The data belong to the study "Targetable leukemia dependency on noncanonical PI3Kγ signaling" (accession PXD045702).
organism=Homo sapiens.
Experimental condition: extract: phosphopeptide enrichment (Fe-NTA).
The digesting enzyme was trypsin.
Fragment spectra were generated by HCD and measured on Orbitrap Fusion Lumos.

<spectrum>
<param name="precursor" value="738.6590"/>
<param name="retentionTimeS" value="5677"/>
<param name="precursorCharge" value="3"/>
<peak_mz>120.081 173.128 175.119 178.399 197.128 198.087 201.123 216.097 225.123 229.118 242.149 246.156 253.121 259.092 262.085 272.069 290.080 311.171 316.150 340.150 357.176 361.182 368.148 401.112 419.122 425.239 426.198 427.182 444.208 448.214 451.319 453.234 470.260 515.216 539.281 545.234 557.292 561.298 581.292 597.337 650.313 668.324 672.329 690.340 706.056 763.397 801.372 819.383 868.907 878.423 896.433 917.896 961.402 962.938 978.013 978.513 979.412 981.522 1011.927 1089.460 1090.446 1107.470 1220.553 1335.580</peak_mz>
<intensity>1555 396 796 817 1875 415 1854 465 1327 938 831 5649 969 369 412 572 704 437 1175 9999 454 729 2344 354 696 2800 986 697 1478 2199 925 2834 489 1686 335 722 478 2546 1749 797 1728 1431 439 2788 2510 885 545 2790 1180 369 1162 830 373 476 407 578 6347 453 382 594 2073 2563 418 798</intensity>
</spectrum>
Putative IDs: {"[+42.0106]-S[+79.9663]LDIQSLDIQC[+57.0215]EELSDAR": "firm, 99%"}
Mods: acetylation on the N-terminus, phosphorylation on S1 and carbamidomethylation on C11; Molecular formula: C87H145N24O39PS; Precursor error: -0.3 ppm; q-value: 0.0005; From protein: Ribonuclease inhibitor (RNH1, P13489); Organism: Homo sapiens
Explained peaks:
175.119: y1
246.156: y2
361.182: y3
448.214: y4
561.298: y5
690.340: y6
819.383: y7
979.412: y8
1107.470: y9
1220.553: y10
1335.580: y11
216.097: y4-17^2
672.329: y6-18
801.372: y7-18
961.402: y8-18
1089.460: y9-18
1090.446: y9-17
545.234: y9-18^2
225.123: b2-98
340.150: b3-98
453.234: b4-98
581.292: b5-98
668.324: b6-98
896.433: b8-98
173.128: internal SL-28
201.123: internal SL
229.118: internal LD
242.149: internal IQ
259.092: internal EE
262.085: internal C[+57.0215]E-28
272.069: internal C[+57.0215]E-18
290.080: internal C[+57.0215]E
316.150: internal SLD
357.176: internal DIQ
401.112: internal C[+57.0215]EE-18
419.122: internal C[+57.0215]EE
444.208: internal DIQS
470.260: internal LDIQ